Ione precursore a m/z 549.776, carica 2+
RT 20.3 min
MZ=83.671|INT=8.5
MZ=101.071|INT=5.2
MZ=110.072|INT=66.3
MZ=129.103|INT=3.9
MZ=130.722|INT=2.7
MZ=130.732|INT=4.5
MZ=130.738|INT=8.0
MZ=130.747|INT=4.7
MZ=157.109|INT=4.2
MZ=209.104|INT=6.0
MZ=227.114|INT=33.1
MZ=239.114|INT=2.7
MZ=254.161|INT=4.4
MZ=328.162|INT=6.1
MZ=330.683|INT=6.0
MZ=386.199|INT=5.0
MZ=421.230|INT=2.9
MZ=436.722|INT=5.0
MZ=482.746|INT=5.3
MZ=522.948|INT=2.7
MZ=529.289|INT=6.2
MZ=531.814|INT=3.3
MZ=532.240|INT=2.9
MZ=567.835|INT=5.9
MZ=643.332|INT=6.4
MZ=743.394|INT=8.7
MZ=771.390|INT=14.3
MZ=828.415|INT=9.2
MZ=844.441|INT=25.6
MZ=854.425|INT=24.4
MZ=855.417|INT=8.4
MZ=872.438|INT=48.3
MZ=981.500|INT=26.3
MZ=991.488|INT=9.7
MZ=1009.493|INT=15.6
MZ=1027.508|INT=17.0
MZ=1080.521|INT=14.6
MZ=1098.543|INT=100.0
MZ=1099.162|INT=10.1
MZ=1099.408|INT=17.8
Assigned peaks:
227.114 → y2 +HA
328.162 → y3 +T
254.161 → b2 +RP
529.289 → b4 +FQ
643.332 → b5 +N
771.390 → b6 +Q
386.199 → b6²⁺
872.438 → b7 +T
436.722 → b7²⁺
1009.493 → b8 +H
209.104 → y2-H2O
854.425 → b7-H2O
855.417 → b7-NH3
991.488 → b8-H2O
743.394 → a6
844.441 → a7
981.500 → a8
1098.543 → p
239.114 → TH internal
101.071 → immonium Q
110.072 → immonium H
Peptide matches:
1. RPFQNQTHA - 99%
Modifications: none
Calculated mass: 1097.5366 Da
Matched intensity: 76%
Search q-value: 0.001
Precursor neutral mass: 1097.537 Da

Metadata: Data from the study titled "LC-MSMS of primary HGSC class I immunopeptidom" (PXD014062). Organism(s): Homo sapiens. Sample details: material: ovarian tumor tissue; clinical group: high-grade serous ovarian carcinoma; extract: MHC class I immunoprecipitated peptides (W6/32). Enzyme: none (no digestion step). These spectra were measured on Q Exactive HF.